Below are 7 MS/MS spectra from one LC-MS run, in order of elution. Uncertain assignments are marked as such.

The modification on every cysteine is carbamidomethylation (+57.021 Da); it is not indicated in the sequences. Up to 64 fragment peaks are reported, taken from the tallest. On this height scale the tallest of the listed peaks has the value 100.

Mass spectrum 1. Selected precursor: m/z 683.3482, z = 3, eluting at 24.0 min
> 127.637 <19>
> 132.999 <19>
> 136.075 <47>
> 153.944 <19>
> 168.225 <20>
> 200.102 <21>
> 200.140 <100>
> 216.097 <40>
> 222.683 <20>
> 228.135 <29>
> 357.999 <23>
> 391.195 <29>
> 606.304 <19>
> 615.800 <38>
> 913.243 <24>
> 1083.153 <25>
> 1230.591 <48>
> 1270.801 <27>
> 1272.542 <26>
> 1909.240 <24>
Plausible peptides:
1. NLYVTNIPGDATEEDIRK, 0.60
Fragment assignments:
> 127.637 <19> [none]
> 132.999 <19> [none]
> 136.075 <47> [imm. Y]
> 153.944 <19> [none]
> 168.225 <20> [none]
> 200.102 <21> [none]
> 200.140 <100> [a2]
> 216.097 <40> [int TN]
> 222.683 <20> [none]
> 228.135 <29> [b2]
> 357.999 <23> [none]
> 391.195 <29> [b3]
> 606.304 <19> [none]
> 615.800 <38> [y11++]
> 913.243 <24> [none]
> 1083.153 <25> [none]
> 1230.591 <48> [y11]
> 1270.801 <27> [none]
> 1272.542 <26> [none]
> 1909.240 <24> [none]

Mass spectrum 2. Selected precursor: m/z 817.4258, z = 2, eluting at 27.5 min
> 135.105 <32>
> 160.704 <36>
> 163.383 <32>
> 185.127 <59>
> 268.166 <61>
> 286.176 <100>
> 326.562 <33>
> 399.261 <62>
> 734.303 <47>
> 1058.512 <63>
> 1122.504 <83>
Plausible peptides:
1. IATLLSTSLGPNGM(ox)DK, 0.90
PTMs: oxidation on M14; Precursor mass error: -1.4 ppm; Intensity explained: 78%; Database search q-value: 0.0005
Fragment assignments:
> 135.105 <32> [none]
> 160.704 <36> [none]
> 163.383 <32> [none]
> 185.127 <59> [b2]
> 268.166 <61> [b3-H2O]
> 286.176 <100> [b3]
> 326.562 <33> [none]
> 399.261 <62> [b4]
> 734.303 <47> [y7]
> 1058.512 <63> [y11-CH4SO]
> 1122.504 <83> [y11]

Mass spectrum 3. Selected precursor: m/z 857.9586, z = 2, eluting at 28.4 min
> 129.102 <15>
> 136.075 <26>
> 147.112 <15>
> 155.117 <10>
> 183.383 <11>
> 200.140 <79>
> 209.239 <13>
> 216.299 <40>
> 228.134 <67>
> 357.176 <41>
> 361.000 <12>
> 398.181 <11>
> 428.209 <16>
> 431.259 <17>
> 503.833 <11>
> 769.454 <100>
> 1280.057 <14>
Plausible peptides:
1. NIEAYQNIPQINGLK, 0.90
PTMs: none; Precursor mass error: -1.4 ppm; Intensity explained: 76%; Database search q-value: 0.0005
Fragment assignments:
> 129.102 <15> [y1-H2O]
> 136.075 <26> [imm. Y]
> 147.112 <15> [y1]
> 155.117 <10> [none]
> 183.383 <11> [none]
> 200.140 <79> [a2]
> 209.239 <13> [none]
> 216.299 <40> [none]
> 228.134 <67> [b2]
> 357.176 <41> [b3]
> 361.000 <12> [none]
> 398.181 <11> [none]
> 428.209 <16> [b4]
> 431.259 <17> [y4]
> 503.833 <11> [none]
> 769.454 <100> [y7]
> 1280.057 <14> [none]

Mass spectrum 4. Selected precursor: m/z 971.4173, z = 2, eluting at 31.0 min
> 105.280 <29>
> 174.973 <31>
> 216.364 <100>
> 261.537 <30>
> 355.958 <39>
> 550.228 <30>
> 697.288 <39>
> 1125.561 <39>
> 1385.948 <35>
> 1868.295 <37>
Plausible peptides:
1. VDCENVDINSVFECNK, 0.60
Fragment assignments:
> 105.280 <29> [none]
> 174.973 <31> [none]
> 216.364 <100> [none]
> 261.537 <30> [none]
> 355.958 <39> [none]
> 550.228 <30> [y4]
> 697.288 <39> [y5]
> 1125.561 <39> [none]
> 1385.948 <35> [none]
> 1868.295 <37> [none]

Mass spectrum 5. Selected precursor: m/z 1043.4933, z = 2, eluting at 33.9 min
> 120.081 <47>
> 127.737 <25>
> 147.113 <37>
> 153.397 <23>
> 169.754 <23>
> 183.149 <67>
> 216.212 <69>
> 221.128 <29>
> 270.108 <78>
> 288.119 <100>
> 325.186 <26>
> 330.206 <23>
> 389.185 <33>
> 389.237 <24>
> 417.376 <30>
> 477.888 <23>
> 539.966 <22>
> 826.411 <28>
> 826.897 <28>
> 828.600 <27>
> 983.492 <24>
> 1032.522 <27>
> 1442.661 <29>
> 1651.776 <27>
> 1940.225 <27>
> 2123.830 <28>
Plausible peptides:
1. ADTFPINNETSQFTMLEK, 0.90
PTMs: none; Precursor mass error: -0.2 ppm; Intensity explained: 42%; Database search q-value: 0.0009
Fragment assignments:
> 120.081 <47> [imm. F]
> 127.737 <25> [none]
> 147.113 <37> [y1]
> 153.397 <23> [none]
> 169.754 <23> [none]
> 183.149 <67> [none]
> 216.212 <69> [none]
> 221.128 <29> [none]
> 270.108 <78> [b3-H2O]
> 288.119 <100> [b3]
> 325.186 <26> [int PIN]
> 330.206 <23> [none]
> 389.185 <33> [none]
> 389.237 <24> [y3]
> 417.376 <30> [none]
> 477.888 <23> [none]
> 539.966 <22> [none]
> 826.411 <28> [y14++]
> 826.897 <28> [none]
> 828.600 <27> [none]
> 983.492 <24> [y8]
> 1032.522 <27> [none]
> 1442.661 <29> [none]
> 1651.776 <27> [y14]
> 1940.225 <27> [none]
> 2123.830 <28> [none]

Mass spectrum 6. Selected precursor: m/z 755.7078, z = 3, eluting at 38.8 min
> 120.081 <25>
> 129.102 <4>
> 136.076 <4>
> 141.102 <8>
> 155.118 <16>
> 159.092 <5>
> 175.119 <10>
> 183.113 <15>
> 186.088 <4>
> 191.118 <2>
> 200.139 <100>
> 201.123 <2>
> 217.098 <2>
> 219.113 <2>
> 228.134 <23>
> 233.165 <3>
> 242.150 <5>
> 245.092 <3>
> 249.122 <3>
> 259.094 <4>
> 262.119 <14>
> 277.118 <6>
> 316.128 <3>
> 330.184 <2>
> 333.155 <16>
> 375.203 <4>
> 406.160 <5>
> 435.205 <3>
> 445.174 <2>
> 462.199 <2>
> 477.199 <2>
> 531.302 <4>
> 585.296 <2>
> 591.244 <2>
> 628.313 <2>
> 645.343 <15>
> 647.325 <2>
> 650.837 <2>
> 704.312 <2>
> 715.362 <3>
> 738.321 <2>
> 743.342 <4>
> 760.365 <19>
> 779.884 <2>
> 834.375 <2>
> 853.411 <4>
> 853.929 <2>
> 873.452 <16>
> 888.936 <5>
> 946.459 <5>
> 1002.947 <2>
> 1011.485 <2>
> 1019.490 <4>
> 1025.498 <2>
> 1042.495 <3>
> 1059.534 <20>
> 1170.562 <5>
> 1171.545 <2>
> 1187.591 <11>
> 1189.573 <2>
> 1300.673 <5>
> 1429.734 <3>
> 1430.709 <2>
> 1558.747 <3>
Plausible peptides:
1. NIFNAFEELQWIDNNNKR, 0.99
PTMs: none; Precursor mass error: +1.8 ppm; Intensity explained: 78%; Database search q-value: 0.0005
Fragment assignments:
> 120.081 <25> [imm. F]
> 129.102 <4> [none]
> 136.076 <4> [none]
> 141.102 <8> [none]
> 155.118 <16> [none]
> 159.092 <5> [imm. W]
> 175.119 <10> [y1]
> 183.113 <15> [none]
> 186.088 <4> [int NA]
> 191.118 <2> [int AF-CO]
> 200.139 <100> [a2]
> 201.123 <2> [none]
> 217.098 <2> [none]
> 219.113 <2> [int AF]
> 228.134 <23> [b2]
> 233.165 <3> [none]
> 242.150 <5> [int LQ]
> 245.092 <3> [none]
> 249.122 <3> [int FE-CO]
> 259.094 <4> [int EE]
> 262.119 <14> [int FN]
> 277.118 <6> [int FE]
> 316.128 <3> [none]
> 330.184 <2> [none]
> 333.155 <16> [int FNA]
> 375.203 <4> [b3]
> 406.160 <5> [int FEE]
> 435.205 <3> [none]
> 445.174 <2> [none]
> 462.199 <2> [int NAFE]
> 477.199 <2> [int AFEE]
> 531.302 <4> [y4]
> 585.296 <2> [y9-H2O++]
> 591.244 <2> [none]
> 628.313 <2> [y5-NH3]
> 645.343 <15> [y5]
> 647.325 <2> [none]
> 650.837 <2> [y10++]
> 704.312 <2> [none]
> 715.362 <3> [y11++]
> 738.321 <2> [none]
> 743.342 <4> [y6-NH3]
> 760.365 <19> [y6]
> 779.884 <2> [y12++]
> 834.375 <2> [none]
> 853.411 <4> [y13++]
> 853.929 <2> [none]
> 873.452 <16> [y7]
> 888.936 <5> [y14++]
> 946.459 <5> [none]
> 1002.947 <2> [none]
> 1011.485 <2> [none]
> 1019.490 <4> [y16++]
> 1025.498 <2> [none]
> 1042.495 <3> [y8-NH3]
> 1059.534 <20> [y8]
> 1170.562 <5> [y9-NH3]
> 1171.545 <2> [none]
> 1187.591 <11> [y9]
> 1189.573 <2> [none]
> 1300.673 <5> [y10]
> 1429.734 <3> [none]
> 1430.709 <2> [none]
> 1558.747 <3> [y12]

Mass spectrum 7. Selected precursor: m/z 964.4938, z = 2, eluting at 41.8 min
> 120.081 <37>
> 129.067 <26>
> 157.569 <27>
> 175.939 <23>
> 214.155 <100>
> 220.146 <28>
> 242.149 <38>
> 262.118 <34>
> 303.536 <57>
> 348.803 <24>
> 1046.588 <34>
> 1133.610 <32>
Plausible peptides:
1. QIFNEYSPIVDLFQSK, 0.60
Fragment assignments:
> 120.081 <37> [imm. F]
> 129.067 <26> [none]
> 157.569 <27> [none]
> 175.939 <23> [none]
> 214.155 <100> [a2]
> 220.146 <28> [none]
> 242.149 <38> [b2]
> 262.118 <34> [int FN]
> 303.536 <57> [none]
> 348.803 <24> [none]
> 1046.588 <34> [y9]
> 1133.610 <32> [y10]

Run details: Organism(s): Anncaliia algerae. The study sought new polar tube proteins of the microsporidian Anncaliia algerae. Polar tubes were purified from germinated spores, and their proteins were extracted in three ways (total extract, SDS extract, and sequential SDS then DTT extract) and identified by LC-MS/MS. Recorded for this sample: material: purified polar tubes from germinated spores; extract: sequential extract: 2.5% SDS, then 2.5% SDS with 100 mM DTT. Protease: trypsin. Mass spectrometer Q Exactive HF, fragmentation HCD.